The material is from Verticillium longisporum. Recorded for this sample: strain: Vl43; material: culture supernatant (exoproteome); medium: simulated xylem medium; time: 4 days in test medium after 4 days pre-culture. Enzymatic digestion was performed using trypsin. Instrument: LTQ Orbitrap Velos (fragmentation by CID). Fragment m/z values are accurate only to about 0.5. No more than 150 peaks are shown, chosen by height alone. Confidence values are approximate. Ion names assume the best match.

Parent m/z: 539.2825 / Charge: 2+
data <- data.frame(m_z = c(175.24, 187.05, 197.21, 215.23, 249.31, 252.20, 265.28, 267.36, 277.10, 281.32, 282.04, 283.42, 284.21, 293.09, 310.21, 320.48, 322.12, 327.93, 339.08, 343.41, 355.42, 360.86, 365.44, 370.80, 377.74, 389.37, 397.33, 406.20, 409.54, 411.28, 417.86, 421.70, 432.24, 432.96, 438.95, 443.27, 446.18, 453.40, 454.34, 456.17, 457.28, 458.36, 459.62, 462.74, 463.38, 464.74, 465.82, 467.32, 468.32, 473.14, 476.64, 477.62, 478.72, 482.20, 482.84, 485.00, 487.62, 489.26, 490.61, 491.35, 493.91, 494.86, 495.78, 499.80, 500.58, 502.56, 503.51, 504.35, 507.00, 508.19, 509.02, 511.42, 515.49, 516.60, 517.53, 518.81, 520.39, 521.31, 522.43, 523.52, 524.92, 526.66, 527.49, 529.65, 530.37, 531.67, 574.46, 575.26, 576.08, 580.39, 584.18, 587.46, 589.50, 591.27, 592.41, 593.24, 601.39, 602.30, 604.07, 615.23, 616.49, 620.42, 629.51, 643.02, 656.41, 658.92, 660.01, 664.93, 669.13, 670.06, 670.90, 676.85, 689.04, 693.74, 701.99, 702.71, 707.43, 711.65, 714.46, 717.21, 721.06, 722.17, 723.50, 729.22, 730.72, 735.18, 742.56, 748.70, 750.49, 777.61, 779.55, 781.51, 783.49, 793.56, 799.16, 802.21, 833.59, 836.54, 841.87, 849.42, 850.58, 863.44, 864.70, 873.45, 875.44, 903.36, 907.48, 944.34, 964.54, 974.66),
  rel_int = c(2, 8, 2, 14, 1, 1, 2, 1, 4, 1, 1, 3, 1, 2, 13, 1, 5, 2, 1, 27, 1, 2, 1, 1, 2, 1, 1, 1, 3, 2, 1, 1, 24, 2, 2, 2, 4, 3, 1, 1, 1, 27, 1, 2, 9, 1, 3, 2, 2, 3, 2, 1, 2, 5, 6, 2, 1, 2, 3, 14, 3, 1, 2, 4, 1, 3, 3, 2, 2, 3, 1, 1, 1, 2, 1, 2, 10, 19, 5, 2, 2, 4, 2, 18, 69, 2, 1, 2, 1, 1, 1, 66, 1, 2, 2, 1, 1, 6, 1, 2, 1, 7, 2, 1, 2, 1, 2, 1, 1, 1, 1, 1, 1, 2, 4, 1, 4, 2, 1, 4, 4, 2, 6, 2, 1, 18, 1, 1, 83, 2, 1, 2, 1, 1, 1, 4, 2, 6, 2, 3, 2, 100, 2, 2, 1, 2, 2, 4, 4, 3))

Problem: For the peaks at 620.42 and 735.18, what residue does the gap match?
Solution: gap=114.76; residue=aspartate (D); residue mass=115.03

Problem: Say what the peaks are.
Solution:
y3	343.41
y4	458.36
y5	587.46
y6	750.49
y7	863.44
y7^2	432.24
y8	964.54
b2	215.23
b4	491.35
b5	620.42
b6	735.18
b2-H2O	197.21
b3-H2O	310.21
a4	463.38
p-H2O^2	530.37

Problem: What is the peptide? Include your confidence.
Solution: LTLYEDPAR
Conf.: 99%

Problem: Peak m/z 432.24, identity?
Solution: What appears at m/z 432.24 is y7^2, namely the last 7 residues (LYEDPAR), charge 2+.